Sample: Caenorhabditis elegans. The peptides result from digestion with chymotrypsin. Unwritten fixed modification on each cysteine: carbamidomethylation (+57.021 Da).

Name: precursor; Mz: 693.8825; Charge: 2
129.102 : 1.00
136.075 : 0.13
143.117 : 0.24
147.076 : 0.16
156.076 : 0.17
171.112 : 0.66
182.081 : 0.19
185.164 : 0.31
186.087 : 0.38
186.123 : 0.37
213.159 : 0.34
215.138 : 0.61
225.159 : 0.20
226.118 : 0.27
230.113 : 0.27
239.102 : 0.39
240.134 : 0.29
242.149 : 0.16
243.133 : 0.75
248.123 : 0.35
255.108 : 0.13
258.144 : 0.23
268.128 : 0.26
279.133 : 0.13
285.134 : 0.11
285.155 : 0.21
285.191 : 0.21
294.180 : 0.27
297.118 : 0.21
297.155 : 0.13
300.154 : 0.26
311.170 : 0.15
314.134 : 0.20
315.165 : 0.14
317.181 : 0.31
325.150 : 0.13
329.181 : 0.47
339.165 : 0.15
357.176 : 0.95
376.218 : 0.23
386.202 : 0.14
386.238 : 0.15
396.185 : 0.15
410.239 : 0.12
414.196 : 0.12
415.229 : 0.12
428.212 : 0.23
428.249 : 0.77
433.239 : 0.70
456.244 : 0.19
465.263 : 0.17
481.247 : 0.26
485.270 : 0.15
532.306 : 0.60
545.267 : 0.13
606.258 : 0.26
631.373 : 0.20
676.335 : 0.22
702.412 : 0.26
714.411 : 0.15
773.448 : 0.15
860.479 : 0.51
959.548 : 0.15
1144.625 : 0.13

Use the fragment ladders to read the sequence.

The neutral mass calculated from the precursor m/z 693.8825 and charge 2+ is 1385.750 Da.

Reading from the C-terminal end, the y series starts at water plus a proton (19.018):
y1 147.076: +128.058 = Q
y2 248.123: +101.047 = T
y3 376.218: +128.095 = K
y4 433.239: +57.021 = G
y5 532.306: +99.067 = V
y6 631.373: +99.067 = V
y7 702.412: +71.039 = A
y8 773.448: +71.036 = A
y9 860.479: +87.031 = S
y10 959.548: +99.069 = V
y12 1144.625: +185.077 = possibly A + N, or G + Q
Last y -> MH+ (whole peptide): 242.13 = possibly E + L/I, or K + N

For the b series, read from the N-terminus and start from a proton (1.007):
b2 243.133: +242.126 = possibly E + L/I, or K + N
b3 300.154: +57.021 = G
b4 428.212: +128.058 = Q

These steps get as far as [242.126 Da]GQVSAAVVGKTQ, leaving the gaps open.

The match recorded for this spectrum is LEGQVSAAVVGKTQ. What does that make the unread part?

LE accounts for the 242.126 gap (calc. 242.127).
Whole peptide: calculated 1385.751 Da, measured 1385.750.

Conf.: 99%
Peaks accounted for: 147.076 y1, 215.138 a2, 230.113 y2-H2O, 240.134 int(VSA-H2O), 242.149 int(AAV), 243.133 b2, 248.123 y2, 258.144 int(VSA), 285.155 int(GQV), 285.191 int(VGK), 297.155 int(QVS-H2O), 300.154 b3, 315.165 int(QVS), 329.181 int(VSAA), 376.218 y3, 386.202 int(QVSA), 386.238 int(VGKT), 414.196 int(EGQV), 415.229 y4-H2O, 428.212 b4, 433.239 y4, 532.306 y5, 631.373 y6, 702.412 y7, 773.448 y8, 860.479 y9, 959.548 y10, 1144.625 y12